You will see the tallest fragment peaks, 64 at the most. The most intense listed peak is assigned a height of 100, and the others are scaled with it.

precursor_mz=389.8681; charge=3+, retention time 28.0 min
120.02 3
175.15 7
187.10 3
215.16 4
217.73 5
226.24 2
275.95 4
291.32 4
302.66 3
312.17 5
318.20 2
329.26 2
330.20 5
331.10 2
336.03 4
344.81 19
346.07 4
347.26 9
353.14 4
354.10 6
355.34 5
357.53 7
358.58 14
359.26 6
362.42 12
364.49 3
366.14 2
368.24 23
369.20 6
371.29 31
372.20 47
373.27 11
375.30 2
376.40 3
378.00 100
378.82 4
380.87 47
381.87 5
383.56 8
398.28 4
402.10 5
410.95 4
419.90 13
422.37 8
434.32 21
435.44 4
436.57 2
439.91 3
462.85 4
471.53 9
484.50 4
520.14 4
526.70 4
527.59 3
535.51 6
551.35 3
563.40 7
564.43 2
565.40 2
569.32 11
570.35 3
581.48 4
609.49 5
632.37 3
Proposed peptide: EAEKEFSSIK, probability 99%
Modifications: none; Bonds covered: 4 of 9; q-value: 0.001; Precursor neutral mass: 1166.582 Da; Residues whose order the peaks leave open: E1-E3, K4-E5, S8-K10
Fragment assignments: immonium F (120.02), y3 (347.26), b6-H2O++ (358.58), y7++ (419.90), y4 (434.32), y4 M+1 (435.44), b5-H2O (569.32), b5-H2O M+1 (570.35), y5 (581.48)

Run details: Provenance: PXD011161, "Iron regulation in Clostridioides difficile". Organism of origin: Clostridioides difficile 050-P50-2011. Cells lysed by sonication in urea/thiourea/CHAPS buffer, acetone precipitation, SDS-PAGE with lanes cut into 10 slices, in-gel trypsin digestion; nanoLC (self-packed C18, 80 min acetic acid/acetonitrile gradient) on an Orbitrap Elite. Conditions of this sample: material: cells (cytoplasmic proteome); genotype: wild type; treatment: high iron; dose: 15 µM iron; time: exponential growth phase; medium: Clostridium difficile minimal medium (CDMM). The protease here was trypsin. Instrument: LTQ Orbitrap Elite, CID. MS2 resolution: low (0.5 m/z tolerance).